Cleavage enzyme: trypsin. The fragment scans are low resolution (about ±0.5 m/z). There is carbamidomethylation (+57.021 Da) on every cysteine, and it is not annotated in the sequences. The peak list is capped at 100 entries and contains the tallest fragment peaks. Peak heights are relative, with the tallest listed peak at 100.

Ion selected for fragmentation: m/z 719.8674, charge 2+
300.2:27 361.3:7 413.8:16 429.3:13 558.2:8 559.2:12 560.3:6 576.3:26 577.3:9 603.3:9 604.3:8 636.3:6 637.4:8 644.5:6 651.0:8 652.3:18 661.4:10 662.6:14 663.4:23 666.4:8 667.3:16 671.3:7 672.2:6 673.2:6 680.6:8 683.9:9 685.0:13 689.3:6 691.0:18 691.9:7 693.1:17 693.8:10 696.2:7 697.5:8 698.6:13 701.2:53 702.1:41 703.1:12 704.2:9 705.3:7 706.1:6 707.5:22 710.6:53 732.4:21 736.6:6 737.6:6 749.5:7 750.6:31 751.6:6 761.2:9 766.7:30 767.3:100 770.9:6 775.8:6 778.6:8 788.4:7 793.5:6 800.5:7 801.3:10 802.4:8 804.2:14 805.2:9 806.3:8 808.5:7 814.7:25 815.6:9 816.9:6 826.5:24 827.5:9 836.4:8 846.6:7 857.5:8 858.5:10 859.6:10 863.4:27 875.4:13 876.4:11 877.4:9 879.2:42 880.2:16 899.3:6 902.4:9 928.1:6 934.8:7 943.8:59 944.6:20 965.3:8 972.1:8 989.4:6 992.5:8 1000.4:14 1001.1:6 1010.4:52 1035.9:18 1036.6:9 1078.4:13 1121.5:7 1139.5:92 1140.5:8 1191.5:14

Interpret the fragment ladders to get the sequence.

For the precursor at m/z 719.8674 in charge state 2+, the neutral mass is 1437.720 Da.

From the C-terminus, the y series, with water plus one proton (19.018) as its origin:
y ion 361.3: +342.3 = perhaps R + W (order unknown)
y ion 603.3: +242.0 = perhaps E + L/I, or K/Q + N (order unknown)
y ion 732.4: +129.1 = E
y ion 863.4: +131.0 = M
y ion 1010.4: +147.0 = F
y ion 1139.5: +129.1 = E
From the last y ion up to MH+: 299.2 = perhaps L/I + W (order unknown)

b ions, from the N-terminus, starting at a proton (1.007):
b2 300.2: +299.2 = perhaps L/I + W (order unknown)
b3 429.3: +129.1 = E
b4 576.3: +147.0 = F
b6 836.4: +260.1 = perhaps E + M, or F + L/I, or L/I + M(+15.99), or P + Y (order unknown)
b7 965.3: +128.9 = E
b8 1078.4: +113.1 = L/I
b9 1191.5: +113.1 = L/I
From: last b ion; to: whole peptide (MH+ - H2O); difference: 229.2 = perhaps D + N, or K/Q + T (order unknown)

Together the steps give [gap 299.2]EFMEELL[gap 229.2], with each open stretch written as its mass. L = Leu or Ile.

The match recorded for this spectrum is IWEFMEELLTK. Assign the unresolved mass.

299.2 Da is IW, whose residues add up to 299.163.
229.2 Da is TK, whose residues add up to 229.143.
Calculated mass 1437.721 Da; observed 1437.720 Da.

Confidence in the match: 99%
Peaks accounted for: y9 at 1139.5, precursor-H2O++ at 710.6, y8 at 1010.4, b2 at 300.2, y7 at 863.4, b4 at 576.3, y10++ at 663.4, y6 at 732.4, b9 at 1191.5, b3 at 429.3, b8 at 1078.4, y5 at 603.3, b4 iso1 at 577.3, b7 at 965.3, b6 at 836.4, b4-H2O at 558.2, y9 iso1 at 1140.5, y8-H2O at 992.5, y3 at 361.3, y9-H2O at 1121.5, b5-H2O at 689.3